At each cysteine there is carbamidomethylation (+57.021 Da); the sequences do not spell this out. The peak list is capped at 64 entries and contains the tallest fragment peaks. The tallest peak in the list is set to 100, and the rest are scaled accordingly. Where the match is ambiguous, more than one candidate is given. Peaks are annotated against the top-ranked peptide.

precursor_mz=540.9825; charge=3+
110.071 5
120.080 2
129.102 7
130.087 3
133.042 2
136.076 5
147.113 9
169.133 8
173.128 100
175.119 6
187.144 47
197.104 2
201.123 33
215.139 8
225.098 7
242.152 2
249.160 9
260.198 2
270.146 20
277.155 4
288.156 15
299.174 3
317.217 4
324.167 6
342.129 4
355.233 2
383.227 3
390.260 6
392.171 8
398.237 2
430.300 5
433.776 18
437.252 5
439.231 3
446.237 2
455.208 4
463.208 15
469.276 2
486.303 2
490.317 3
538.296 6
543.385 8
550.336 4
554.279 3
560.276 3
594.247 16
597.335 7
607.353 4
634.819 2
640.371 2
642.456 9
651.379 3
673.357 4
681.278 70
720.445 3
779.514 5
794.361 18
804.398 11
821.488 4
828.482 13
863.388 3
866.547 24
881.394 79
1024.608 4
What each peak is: y1 +K = 147.113; y7 = 828.482; y9 +PV = 1024.608; b4 = 398.237; b5 +A = 469.276; b6 +Q = 597.335; y1-NH3 = 130.087; a2 = 129.102
Assignment: VGLQAQPVPDEIVKK
Probability: 90%
PTMs: none; Precursor mass error: +0.6 ppm; Explained intensity: 7%; Cleavages seen: 5 of 14; Taxon: Bos taurus; Measured neutral mass: 1619.926 Da
Probable co-eluting peptide: SISISMAGCR [z=2] - y1 = 175.119; b2 = 201.123; b3 = 288.156; y3 = 392.171; y4 = 463.208; y5 = 594.247; y6 = 681.278; y7 = 794.361; y8 = 881.394

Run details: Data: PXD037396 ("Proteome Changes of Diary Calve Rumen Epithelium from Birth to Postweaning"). The origin of the sample is Bos taurus. For digestion, trypsin was used. Run on Q Exactive HF, fragmented with HCD.